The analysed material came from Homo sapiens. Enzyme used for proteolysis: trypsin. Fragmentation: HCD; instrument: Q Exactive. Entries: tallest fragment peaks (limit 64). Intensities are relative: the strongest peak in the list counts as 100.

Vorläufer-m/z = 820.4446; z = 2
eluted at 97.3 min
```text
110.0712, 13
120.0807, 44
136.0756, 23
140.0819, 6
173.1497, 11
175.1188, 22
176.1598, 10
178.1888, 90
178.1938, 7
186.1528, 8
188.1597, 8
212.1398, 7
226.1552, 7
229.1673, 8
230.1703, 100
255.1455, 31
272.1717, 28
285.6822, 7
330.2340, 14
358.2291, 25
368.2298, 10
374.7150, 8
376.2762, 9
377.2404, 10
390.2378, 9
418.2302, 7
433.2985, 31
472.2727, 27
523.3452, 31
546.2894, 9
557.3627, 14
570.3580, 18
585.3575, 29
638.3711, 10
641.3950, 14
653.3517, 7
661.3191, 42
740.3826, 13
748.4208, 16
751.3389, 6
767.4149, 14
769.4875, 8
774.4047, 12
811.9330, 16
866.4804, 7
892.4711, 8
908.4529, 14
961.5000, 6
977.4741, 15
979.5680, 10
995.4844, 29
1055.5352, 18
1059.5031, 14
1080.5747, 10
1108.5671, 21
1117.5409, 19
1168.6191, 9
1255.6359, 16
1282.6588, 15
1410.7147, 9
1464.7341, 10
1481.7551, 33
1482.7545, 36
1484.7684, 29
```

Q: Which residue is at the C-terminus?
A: Arginine, R.

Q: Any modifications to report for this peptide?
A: Yes, modified as follows: a TMT 6/10/11-plex tag on the N-terminus and carbamidomethylation on C5.

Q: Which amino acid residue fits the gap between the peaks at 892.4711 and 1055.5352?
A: The peaks are 163.0641 apart, matching tyrosine (Y) with residue mass 163.0633.

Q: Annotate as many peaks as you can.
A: {"y1": 175.1188, "y2": 272.1717, "y7": 892.4711, "y8": 1055.5352, "y9": 1168.6191, "y10": 1282.6588, "b1": 358.2291, "b2": 472.2727, "b3": 585.3575, "b4": 748.4208, "b5": 908.4529, "b6": 995.4844, "b7": 1108.5671, "b8": 1255.6359, "y2-NH3": 255.1455, "y3-NH3": 368.2298, "b6-H2O": 977.4741, "a1": 330.2340, "a3": 557.3627, "a7": 1080.5747, "precursor-NH3^2": 811.9330, "immonium F": 120.0807, "immonium Y": 136.0756, "tag ion": 230.1703}

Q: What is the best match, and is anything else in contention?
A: [TMT6plex]-QNIYC[Carbamidomethyl]SLFLPR (0.99)

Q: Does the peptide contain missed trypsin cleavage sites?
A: Count: 0.

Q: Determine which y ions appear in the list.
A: y1, y2, y7, y8, y9 and y10.

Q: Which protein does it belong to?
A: Coiled-coil domain-containing protein 127 (CCDC127, Q96BQ5), residues 170 to 180.

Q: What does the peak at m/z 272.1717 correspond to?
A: The ion observed at m/z 272.1717 is y2. It represents the last 2 residues (PR), charge 1+.